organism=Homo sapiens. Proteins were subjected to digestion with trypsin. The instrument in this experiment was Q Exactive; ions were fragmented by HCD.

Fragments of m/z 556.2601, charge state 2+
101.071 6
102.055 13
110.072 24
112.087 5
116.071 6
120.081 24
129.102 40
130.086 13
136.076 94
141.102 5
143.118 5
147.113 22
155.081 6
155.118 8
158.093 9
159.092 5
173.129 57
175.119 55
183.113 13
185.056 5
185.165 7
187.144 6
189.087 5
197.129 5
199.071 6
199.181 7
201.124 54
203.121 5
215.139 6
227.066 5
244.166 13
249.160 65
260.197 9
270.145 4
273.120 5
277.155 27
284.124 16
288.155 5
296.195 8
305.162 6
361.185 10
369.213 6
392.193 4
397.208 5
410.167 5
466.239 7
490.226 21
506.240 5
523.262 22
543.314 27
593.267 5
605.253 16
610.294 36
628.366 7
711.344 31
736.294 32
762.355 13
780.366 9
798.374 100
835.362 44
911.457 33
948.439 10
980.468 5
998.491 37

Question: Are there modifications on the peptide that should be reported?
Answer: No, none.

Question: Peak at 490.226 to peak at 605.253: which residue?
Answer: With a residue mass of 115.027, aspartate (D) matches the gap of 115.027.

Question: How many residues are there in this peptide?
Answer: Peptide length = 9 residues.

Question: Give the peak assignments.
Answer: 175.119 is y1; 361.185 is y3; 490.226 is y4; 605.253 is y5; 736.294 is y6; 835.362 is y7; 948.439 is y8; 277.155 is b2; 158.093 is y1-NH3; 273.120 is y2-NH3; 249.160 is a2; 102.055 is Imm-E; 112.087 is Imm-R-NH3; 136.076 is Imm-Y

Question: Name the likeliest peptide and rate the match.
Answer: YLVMDEADR
Confidence: 99%
Further peaks fit a co-eluting peptide: ISISTSGGSFR, charge 2, m/z 556.29; its peaks: 201.124 is b2; 466.239 is y4; 523.262 is y5; 610.294 is y6; 711.344 is y7; 798.374 is y8; 911.457 is y9; 998.491 is y10